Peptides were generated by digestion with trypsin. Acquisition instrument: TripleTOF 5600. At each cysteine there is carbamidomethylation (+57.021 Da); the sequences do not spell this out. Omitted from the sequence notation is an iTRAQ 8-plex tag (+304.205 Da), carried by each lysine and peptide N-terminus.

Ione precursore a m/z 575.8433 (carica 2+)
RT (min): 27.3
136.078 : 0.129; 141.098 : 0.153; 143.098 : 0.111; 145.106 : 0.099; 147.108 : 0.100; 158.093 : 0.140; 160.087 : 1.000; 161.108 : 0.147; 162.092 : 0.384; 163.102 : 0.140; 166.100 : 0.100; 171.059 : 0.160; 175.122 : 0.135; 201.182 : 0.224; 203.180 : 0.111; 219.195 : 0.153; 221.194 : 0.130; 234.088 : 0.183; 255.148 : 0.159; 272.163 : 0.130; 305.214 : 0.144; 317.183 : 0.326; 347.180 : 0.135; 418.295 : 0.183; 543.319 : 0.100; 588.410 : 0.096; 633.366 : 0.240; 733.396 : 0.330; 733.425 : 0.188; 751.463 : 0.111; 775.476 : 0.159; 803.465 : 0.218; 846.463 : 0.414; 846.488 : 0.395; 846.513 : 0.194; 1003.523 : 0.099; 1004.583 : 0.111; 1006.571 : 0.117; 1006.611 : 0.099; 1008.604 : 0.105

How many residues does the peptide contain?
Its length is 7 residues.

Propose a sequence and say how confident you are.
LGLYQPR
Match confidence: near certain
Also possible: -

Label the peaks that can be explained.
- y6, 733.396
- b1 +L, 418.295
- b4 +GLY, 751.463
- y1-NH3, 158.093
- y2-NH3, 255.148
- cleaved tag, 305.214

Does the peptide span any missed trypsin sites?
Missed cleavages: none.

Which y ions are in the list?
y6.

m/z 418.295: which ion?
m/z 418.295: b1, the first residue (L), charge 1+.